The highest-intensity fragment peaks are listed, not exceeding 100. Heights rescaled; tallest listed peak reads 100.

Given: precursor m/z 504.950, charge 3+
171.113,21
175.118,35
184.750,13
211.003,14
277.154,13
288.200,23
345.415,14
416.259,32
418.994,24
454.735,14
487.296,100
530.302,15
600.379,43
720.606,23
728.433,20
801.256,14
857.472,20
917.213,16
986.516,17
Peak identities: b2 (171.113); y1 (175.118); y2 (288.200); y3 (416.259); y4 (487.296); y5 (600.379); y6 (728.433); y7 (857.472); y8 (986.516)
First choice: GLIGSVEEQLAQLR
Confidence: high
Close rivals: none in contention
Molecular formula: C65H113N19O22; Theoretical neutral mass: 1511.8308 Da; Cleavages seen: 9 of 13; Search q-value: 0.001; Precursor neutral mass: 1511.828 Da; Termini: one end was not made by the enzyme; Residues the ladder does not order: G1-L2, I3-V6

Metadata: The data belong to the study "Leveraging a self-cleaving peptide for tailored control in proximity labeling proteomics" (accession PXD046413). In terms of species, the sample is from Homo sapiens. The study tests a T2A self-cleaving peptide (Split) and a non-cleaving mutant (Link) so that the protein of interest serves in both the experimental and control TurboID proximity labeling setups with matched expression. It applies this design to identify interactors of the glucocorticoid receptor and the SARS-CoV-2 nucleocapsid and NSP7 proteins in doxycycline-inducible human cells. Conditions of this sample: material: cells; extract: streptavidin pull-down of biotinylated proteins. Proteolysis: trypsin. MS/MS acquired on Q Exactive HF. The software merged each recognised isotope cluster into one peak at charge 1.